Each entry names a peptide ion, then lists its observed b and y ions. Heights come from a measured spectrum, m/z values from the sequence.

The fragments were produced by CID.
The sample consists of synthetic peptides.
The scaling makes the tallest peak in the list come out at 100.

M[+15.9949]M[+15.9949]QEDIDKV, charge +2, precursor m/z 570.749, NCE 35
552.179; 100 (b4+)
895.317; 42 (b7+)
780.290; 34 (b6+)
667.206; 26 (b5+)
361.208; 24 (y3+)
474.292; 20 (y4+)
718.362; 20 (y6+)
846.420; 20 (y7+)
246.181; 14 (y2+)
589.319; 14 (y5+)
295.078; 12 (b2+)
423.137; 6 (b3+)
423.714; 6 (y7++)
512.210; 6 (b8++)
497.232; 4 (y8++)
1023.412; 4 (b8+)

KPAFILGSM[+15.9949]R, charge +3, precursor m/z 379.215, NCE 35
335.718; 100 (b6++)
466.208; 98 (y4+)
557.345; 77 (b5+)
290.150; 44 (y5++)
407.745; 28 (b8++)
364.229; 26 (b7++)
322.154; 23 (y2+)
233.608; 19 (y4++)
409.186; 14 (y3+)
444.261; 14 (b4+)
579.292; 11 (y5+)
670.429; 11 (b6+)
279.176; 7 (b5++)

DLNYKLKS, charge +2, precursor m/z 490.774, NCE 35
752.430; 100 (y6+)
433.261; 93 (y7++)
376.719; 62 (y6++)
638.387; 52 (y5+)
229.118; 48 (b2+)
438.253; 45 (b7++)
747.404; 42 (b6+)
475.324; 29 (y4+)
343.161; 22 (b3+)
234.145; 14 (y2+)
506.225; 14 (b4+)
347.229; 13 (y3+)
875.499; 10 (b7+)
634.320; 9 (b5+)

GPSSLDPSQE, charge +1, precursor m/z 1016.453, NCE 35
460.204; 100 (y4+)
869.400; 59 (b9+)
557.257; 45 (b6+)
575.231; 32 (y5+)
741.341; 14 (b8+)
862.379; 11 (y8+)
775.347; 9 (y7+)
442.230; 4 (b5+)
688.315; 4 (y6+)
363.151; 2 (y3+)
654.309; 2 (b7+)
959.432; 2 (y9+)

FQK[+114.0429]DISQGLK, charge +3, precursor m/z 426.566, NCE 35
532.309; 100 (y5+)
501.783; 53 (y8++)
317.218; 40 (y3+)
373.695; 38 (b5++)
445.277; 23 (y4+)
276.134; 22 (b2+)
633.299; 15 (b4+)
266.658; 12 (y5++)
323.200; 12 (y6++)
417.211; 12 (b6++)
645.393; 12 (y6+)
259.640; 9 (b3++)
565.812; 6 (y9++)
746.383; 6 (b5+)
481.241; 5 (b7++)
566.293; 5 (b9++)
147.113; 4 (y1+)
260.197; 4 (y2+)
518.272; 4 (b3+)
760.420; 4 (y7+)
509.751; 3 (b8++)
223.142; 2 (y4++)
380.714; 2 (y7++)

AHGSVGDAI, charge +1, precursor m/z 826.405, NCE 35
695.311; 100 (b8+)
624.274; 50 (b7+)
452.225; 22 (b5+)
618.309; 22 (y7+)
509.247; 10 (b6+)
755.368; 9 (y8+)
353.157; 7 (b4+)
474.256; 7 (y5+)
561.288; 4 (y6+)
266.125; 3 (b3+)
318.166; 2 (y3+)
375.187; 1 (y4+)

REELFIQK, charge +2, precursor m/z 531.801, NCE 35
788.430; 100 (b6+)
675.346; 87 (b5+)
916.489; 63 (b7+)
286.151; 18 (b2+)
415.194; 18 (b3+)
275.171; 11 (y2+)
388.255; 11 (y3+)
648.408; 10 (y5+)
268.166; 7 (y4++)
389.229; 3 (y6++)
394.719; 3 (b6++)
777.451; 3 (y6+)
906.493; 3 (y7+)
338.177; 2 (b5++)
453.750; 2 (y7++)
458.748; 1 (b7++)

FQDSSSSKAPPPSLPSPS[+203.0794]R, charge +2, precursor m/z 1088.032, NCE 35
1237.642; 100 (y10+)
938.421; 66 (b9+)
1035.474; 25 (b10+)
1308.679; 20 (y11+)
892.955; 14 (y16++)
746.368; 12 (y5+)
1140.589; 10 (y9+)
867.384; 9 (b8+)
1429.696; 9 (b14+)
950.468; 4 (y17++)
1043.537; 4 (y8+)
562.283; 3 (y3+)
849.439; 3 (y15++)
859.452; 3 (y6+)
1436.774; 3 (y12+)
739.289; 2 (b7+)
1523.806; 2 (y13+)
652.257; 1 (b6+)
1132.527; 1 (b11+)
1316.612; 1 (b13+)
1610.838; 1 (y14+)
1613.781; 1 (b16+)

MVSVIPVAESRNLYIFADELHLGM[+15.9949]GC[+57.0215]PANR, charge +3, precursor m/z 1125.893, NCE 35
1423.689; 100 (y25++)
836.958; 52 (b15++)
1249.659; 45 (b22++)
991.445; 41 (y9+)
1193.117; 39 (b21++)
878.361; 33 (y8+)
1460.214; 18 (b26++)
1480.231; 18 (y26++)
674.304; 14 (y6+)
1370.630; 12 (y12+)
457.252; 11 (y4+)
1225.589; 11 (y21++)
1104.022; 9 (y19++)
1672.909; 9 (b15+)
1047.001; 8 (y18++)
1241.588; 8 (y11+)
1290.110; 8 (y22++)
1325.629; 8 (y23++)
852.385; 6 (y15++)
1013.534; 6 (b10+)
1396.762; 6 (b13+)
1529.766; 6 (y27++)
1573.281; 6 (y28++)
1601.280; 6 (b29++)
564.755; 5 (y10++)
617.282; 5 (y5+)
621.298; 5 (y11++)
685.819; 5 (y12++)
821.339; 5 (y7+)
910.492; 5 (b16++)
946.011; 5 (b17++)
990.459; 5 (y17++)
1003.524; 5 (b18++)
1169.635; 5 (b11+)
1278.170; 5 (b23++)
1351.688; 5 (b24++)
1556.694; 5 (y14+)
1559.825; 5 (b14+)
1703.763; 5 (y15+)
530.301; 3 (b5+)
726.422; 3 (b7+)
778.851; 3 (y14++)
780.416; 3 (b14++)
908.927; 3 (y16++)
1068.046; 3 (b19++)
1380.198; 3 (b25++)
1485.657; 3 (y13+)
1544.259; 3 (b28++)
1819.978; 3 (b16+)
417.217; 2 (b4+)
439.684; 2 (y8++)
496.226; 2 (y9++)
743.332; 2 (y13++)
797.459; 2 (b8+)
1182.073; 2 (y20++)
1622.816; 2 (y29++)

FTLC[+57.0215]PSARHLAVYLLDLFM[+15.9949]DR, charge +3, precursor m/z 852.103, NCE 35
815.432; 100 (b14++)
758.890; 71 (b13++)
677.358; 67 (b12++)
929.488; 60 (b16++)
812.361; 55 (y6+)
871.974; 55 (b15++)
925.445; 52 (y7+)
1017.035; 49 (y17++)
986.030; 41 (b17++)
1153.593; 34 (y19++)
1038.529; 29 (y8+)
584.250; 28 (y4+)
697.334; 28 (y5+)
1201.592; 28 (y9+)
1059.564; 27 (b18++)
1097.051; 24 (y18++)
627.824; 22 (b11++)
592.306; 21 (b10++)
686.352; 12 (y11++)
1204.117; 12 (y20++)
777.360; 11 (b7+)
1300.661; 10 (y10+)
437.181; 9 (y3+)
1371.698; 9 (y11+)
522.238; 8 (b4+)
811.424; 8 (y13++)
1190.595; 8 (b20++)
601.300; 7 (y9++)
650.834; 7 (y10++)
742.895; 7 (y12++)
1133.082; 7 (b19++)
924.993; 6 (y15++)
1183.604; 6 (b10+)
535.764; 5 (b9++)
619.291; 5 (b5+)
706.323; 5 (b6+)
463.226; 4 (y7++)
467.234; 4 (b8++)
889.475; 4 (y14++)
933.461; 4 (b8+)
1070.520; 4 (b9+)
1353.710; 3 (b12+)
249.123; 2 (b2+)
290.146; 2 (y2+)
362.207; 2 (b3+)
1254.641; 2 (b11+)
968.509; 1 (y16++)

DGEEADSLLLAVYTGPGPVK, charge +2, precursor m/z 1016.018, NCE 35
818.441; 100 (y8+)
988.546; 73 (y10+)
917.509; 64 (y9+)
554.330; 62 (y6+)
1213.595; 60 (b12+)
1214.714; 59 (y12+)
1114.526; 50 (b11+)
1477.706; 41 (b14+)
1101.630; 38 (y11+)
655.377; 37 (y7+)
1043.489; 33 (b10+)
930.405; 28 (b9+)
1376.658; 23 (b13+)
497.308; 22 (y5+)
817.321; 11 (b8+)
800.951; 9 (y16++)
1534.727; 7 (b15+)
1884.923; 5 (b19+)
343.234; 4 (y3+)
1327.798; 4 (y13+)
1414.830; 4 (y14+)
1688.801; 4 (b17+)
617.205; 3 (b6+)
1529.857; 3 (y15+)
400.255; 2 (y4+)
502.178; 2 (b5+)
704.237; 2 (b7+)
929.993; 1 (y18++)
1600.895; 1 (y16+)

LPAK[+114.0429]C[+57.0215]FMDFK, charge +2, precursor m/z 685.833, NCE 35
629.291; 100 (y9++)
1077.486; 41 (b8+)
294.181; 27 (y2+)
847.348; 14 (y6+)
580.765; 11 (y8++)
1160.523; 9 (y8+)
524.319; 7 (b4+)
1224.554; 7 (b9+)
409.208; 6 (y3+)
962.459; 6 (b7+)
1089.486; 6 (y7+)
540.249; 4 (y4+)
831.418; 4 (b6+)
545.246; 2 (y7++)
612.781; 2 (b9++)
211.144; 1 (b2+)
539.246; 1 (b8++)
1257.575; 1 (y9+)

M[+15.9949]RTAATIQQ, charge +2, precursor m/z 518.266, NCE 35
761.397; 100 (b7+)
889.456; 91 (b8+)
275.135; 27 (y2+)
648.313; 27 (b6+)
445.232; 25 (b8++)
547.266; 23 (b5+)
489.267; 16 (y4+)
388.219; 11 (y3+)
888.490; 10 (y8+)
381.202; 9 (b7++)
476.229; 7 (b4+)
560.304; 5 (y5+)
444.749; 4 (y8++)
732.389; 4 (y7+)
147.076; 3 (y1+)
304.144; 3 (b2+)
405.191; 3 (b3+)
631.341; 2 (y6+)

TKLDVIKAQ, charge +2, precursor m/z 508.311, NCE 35
458.261; 100 (b4+)
786.472; 82 (y7+)
459.293; 62 (y4+)
673.388; 40 (y6+)
230.150; 28 (b2+)
558.361; 22 (y5+)
343.234; 17 (b3+)
557.329; 14 (b5+)
346.208; 11 (y3+)
670.413; 10 (b6+)
869.545; 8 (b8+)
457.787; 7 (y8++)
798.508; 6 (b7+)
393.740; 5 (y7++)
435.276; 5 (b8++)
218.114; 3 (y2+)
399.758; 2 (b7++)